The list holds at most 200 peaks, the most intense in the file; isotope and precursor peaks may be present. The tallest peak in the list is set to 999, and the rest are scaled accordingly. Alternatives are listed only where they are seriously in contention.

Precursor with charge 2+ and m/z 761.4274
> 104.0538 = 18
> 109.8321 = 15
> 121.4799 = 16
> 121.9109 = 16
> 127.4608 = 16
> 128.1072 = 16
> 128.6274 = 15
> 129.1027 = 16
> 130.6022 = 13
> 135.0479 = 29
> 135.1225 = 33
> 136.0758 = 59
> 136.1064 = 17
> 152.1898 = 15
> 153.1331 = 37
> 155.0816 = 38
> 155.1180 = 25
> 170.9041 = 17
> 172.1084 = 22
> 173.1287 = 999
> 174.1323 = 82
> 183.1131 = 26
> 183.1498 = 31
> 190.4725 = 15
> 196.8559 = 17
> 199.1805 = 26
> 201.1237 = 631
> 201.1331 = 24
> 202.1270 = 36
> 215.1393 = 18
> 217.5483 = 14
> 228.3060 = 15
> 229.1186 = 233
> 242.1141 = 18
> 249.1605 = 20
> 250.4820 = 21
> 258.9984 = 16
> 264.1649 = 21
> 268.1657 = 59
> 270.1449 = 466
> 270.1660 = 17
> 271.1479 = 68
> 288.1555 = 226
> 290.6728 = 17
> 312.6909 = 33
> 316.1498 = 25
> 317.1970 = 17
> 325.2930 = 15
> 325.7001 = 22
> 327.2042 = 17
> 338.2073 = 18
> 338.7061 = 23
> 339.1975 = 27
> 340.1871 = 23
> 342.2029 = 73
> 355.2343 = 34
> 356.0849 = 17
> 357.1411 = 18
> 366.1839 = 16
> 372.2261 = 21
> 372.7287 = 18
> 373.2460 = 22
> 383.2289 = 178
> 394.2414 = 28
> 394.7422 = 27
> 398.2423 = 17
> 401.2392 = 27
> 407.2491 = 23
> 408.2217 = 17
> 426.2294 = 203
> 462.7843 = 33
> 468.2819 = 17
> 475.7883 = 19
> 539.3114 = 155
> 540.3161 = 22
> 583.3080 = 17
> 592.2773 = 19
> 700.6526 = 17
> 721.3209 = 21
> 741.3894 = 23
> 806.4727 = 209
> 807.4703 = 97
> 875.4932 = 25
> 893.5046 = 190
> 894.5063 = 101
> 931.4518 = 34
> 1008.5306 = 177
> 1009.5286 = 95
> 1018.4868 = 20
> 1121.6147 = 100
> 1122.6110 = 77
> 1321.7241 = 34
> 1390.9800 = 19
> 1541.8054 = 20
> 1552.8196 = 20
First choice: SISIIDSPGILSGEK(+6)
Confidence: 99%
Other possibilities: none close
Modified residues: a heavy SILAC label on K15 | Calculated mass: 1520.8393 Da | Precursor error: +0.6 ppm | Share of listed intensity explained: 80% | Backbone bonds with an ion: 10 of 14 | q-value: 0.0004 | Taxon: Mus musculus | Neutral mass: 1520.840 Da | Order not fixed by the main ion series: S1-I2, P8-I10, G13-E14
Ion assignments: 135.1225 [y1-H2O], 136.1064 [y1-NH3], 153.1331 [y1], 155.0816 [internal PG], 173.1287 [a2], 174.1323 [a2 M+1], 183.1131 [b2-H2O], 201.1237 [b2], 202.1270 [b2 M+1], 229.1186 [internal ID], 242.1141 [internal SPG], 264.1649 [y2-H2O], 268.1657 [internal PGI], 270.1449 [b3-H2O], 271.1479 [b3-H2O M+1], 288.1555 [b3], 316.1498 [internal IDS], 339.1975 [y3], 342.2029 [internal IID], 357.1411 [internal DSPG], 373.2460 [a4], 383.2289 [b4-H2O], 401.2392 [b4], 408.2217 [y4-H2O], 426.2294 [y4], 468.2819 [internal PGILS], 539.3114 [y5], 540.3161 [y5 M+1], 806.4727 [y8], 807.4703 [y8 M+1], 875.4932 [y9-H2O], 893.5046 [y9], 894.5063 [y9 M+1], 1008.5306 [y10], 1009.5286 [y10 M+1], 1121.6147 [y11], 1122.6110 [y11 M+1], 1321.7241 [y13]

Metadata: Sample: Mus musculus. Epithelial cells were lysed in boiling SDS buffer, digested with LysC by FASP and fractionated by SAX into pH fractions. Mucus samples were prepared by FASP with guanidinium chloride. Analysis was by nanoLC-MS/MS on a Q Exactive. The sample: treatment: germ-free. Precursors were fragmented using HCD.